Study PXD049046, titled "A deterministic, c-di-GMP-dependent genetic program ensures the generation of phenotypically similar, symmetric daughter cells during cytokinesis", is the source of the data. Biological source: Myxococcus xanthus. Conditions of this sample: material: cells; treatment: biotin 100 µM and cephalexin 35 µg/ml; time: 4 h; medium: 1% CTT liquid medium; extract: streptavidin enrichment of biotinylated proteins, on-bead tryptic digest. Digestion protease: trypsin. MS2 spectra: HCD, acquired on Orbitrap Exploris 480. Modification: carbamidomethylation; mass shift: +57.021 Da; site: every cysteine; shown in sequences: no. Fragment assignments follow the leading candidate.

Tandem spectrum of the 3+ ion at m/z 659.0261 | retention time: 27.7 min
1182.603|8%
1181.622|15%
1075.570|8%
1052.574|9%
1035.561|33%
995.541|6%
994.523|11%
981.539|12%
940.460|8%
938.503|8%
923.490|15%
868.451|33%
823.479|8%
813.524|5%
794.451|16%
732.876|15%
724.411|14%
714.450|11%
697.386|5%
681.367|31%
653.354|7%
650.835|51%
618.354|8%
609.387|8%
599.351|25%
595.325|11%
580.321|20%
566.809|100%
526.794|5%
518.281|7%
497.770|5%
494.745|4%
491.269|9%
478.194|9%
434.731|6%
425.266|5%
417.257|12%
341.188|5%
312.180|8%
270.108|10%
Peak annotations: 270.108 -> int. PGD | 341.188 -> y6^2 | 417.257 -> y4 | 434.731 -> b8^2 | 491.269 -> b9^2 | 497.770 -> y9^2 | 518.281 -> b10-NH3^2 | 526.794 -> b10^2 | 580.321 -> y5 | 599.351 -> b5 | 653.354 -> parent-NH3^3 | 681.367 -> y6 | 794.451 -> y7 | 868.451 -> b8 | 923.490 -> y8 | 981.539 -> b9 | 994.523 -> y9 | 1052.574 -> b10 | 1181.622 -> b11
Rank 1: RLSLEPGDLAELTYGGRK
ID confidence: fairly high
Modifications: none
Calculated monoisotopic mass: 1974.0534 Da
Bonds covered: 8 of 17
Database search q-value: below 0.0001
Taxon: Myxococcus xanthus
Precursor neutral mass: 1974.056 Da
Order not shown by the fragments: R1-E5, P6-D8, G15-K18